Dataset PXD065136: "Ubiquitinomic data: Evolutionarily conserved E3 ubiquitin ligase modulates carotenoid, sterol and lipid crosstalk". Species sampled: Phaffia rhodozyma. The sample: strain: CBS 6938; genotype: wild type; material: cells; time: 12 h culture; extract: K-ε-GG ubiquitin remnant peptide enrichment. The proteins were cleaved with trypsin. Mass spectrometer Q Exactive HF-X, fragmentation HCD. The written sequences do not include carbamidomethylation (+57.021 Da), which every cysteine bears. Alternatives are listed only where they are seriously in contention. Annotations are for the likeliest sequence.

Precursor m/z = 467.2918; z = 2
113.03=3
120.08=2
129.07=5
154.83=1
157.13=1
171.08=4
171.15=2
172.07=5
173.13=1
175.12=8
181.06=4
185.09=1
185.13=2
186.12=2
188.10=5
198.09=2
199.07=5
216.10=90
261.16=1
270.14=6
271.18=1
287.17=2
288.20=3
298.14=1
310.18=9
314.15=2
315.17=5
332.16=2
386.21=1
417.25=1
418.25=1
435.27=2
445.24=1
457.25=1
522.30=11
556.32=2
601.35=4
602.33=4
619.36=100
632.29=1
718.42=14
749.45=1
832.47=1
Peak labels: 261.16: y2+ | 749.45: y6+ | 185.13: b2+ | 157.13: a2+
Call: LAVLLYNK
Conf.: 90%
PTMs: none
Formula: C45H76N10O11
Calculated monoisotopic mass: 932.5695 Da
Intensity explained: 1%
Backbone bonds with an ion: 2 of 7
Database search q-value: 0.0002
Protein match: Clathrin heavy chain (A0A0F7SQW9)